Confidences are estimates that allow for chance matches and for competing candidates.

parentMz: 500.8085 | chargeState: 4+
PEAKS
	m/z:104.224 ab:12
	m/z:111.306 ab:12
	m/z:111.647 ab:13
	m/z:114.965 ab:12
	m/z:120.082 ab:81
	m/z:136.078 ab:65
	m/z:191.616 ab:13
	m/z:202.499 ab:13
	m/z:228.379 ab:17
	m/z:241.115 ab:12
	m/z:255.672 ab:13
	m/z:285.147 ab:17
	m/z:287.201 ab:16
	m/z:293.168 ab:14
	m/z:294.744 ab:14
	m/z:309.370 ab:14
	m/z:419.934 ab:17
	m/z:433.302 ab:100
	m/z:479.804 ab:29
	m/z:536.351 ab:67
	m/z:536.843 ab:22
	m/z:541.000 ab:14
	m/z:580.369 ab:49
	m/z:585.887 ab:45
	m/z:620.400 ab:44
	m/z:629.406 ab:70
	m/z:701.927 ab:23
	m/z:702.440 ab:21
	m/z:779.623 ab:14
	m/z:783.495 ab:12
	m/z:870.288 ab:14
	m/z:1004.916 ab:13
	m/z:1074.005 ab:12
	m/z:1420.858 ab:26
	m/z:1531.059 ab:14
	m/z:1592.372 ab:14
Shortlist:
  [+229.1629]-EK[+229.1629]LELVSYFGK[+229.1629] - probable, 95%
Mods: a TMT 6/10/11-plex tag on the N-terminus, a TMT 6/10/11-plex tag on K2 and a TMT 6/10/11-plex tag on K11 | Chemical formula: C86[13C]12H157N16[15N]3O24 | Theoretical neutral mass: 1999.1962 Da | Precursor error: +4.3 ppm | Bonds covered: 6 of 10 | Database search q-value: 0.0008 | Protein match: 2',3'-cyclic-nucleotide 3'-phosphodiesterase (Cnp, P16330) | Position in protein: 233-243 | Order not shown by the fragments: E1-E4, G10-K11
What each peak is:
433.302: y2
580.369: y3
479.804: b4++
536.351: b5++
585.887: b6++
629.406: b7++
1420.858: b8
620.400: b7-H2O++
701.927: b8-H2O++
120.082: imm F
136.078: imm Y

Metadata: Sample from Mus musculus. The study asks how loss of fatty acid 2-hydroxylase (FA2H), the cause of spastic paraplegia 35, changes the protein make-up of central nervous system myelin. Brain myelin from wild-type and FA2H knockout mice aged 6, 13 and 17 months was compared by TMT-labelled quantitative proteomics. Experimental condition: material: brain myelin; mixed conditions: wild type and FA2H knockout at 6, 13 and 17 months. Proteins were cut into peptides with trypsin. Mass spectrometer: LTQ Orbitrap Velos. Fragment m/z values are singly charged equivalents where a charge could be assigned, and as recorded otherwise.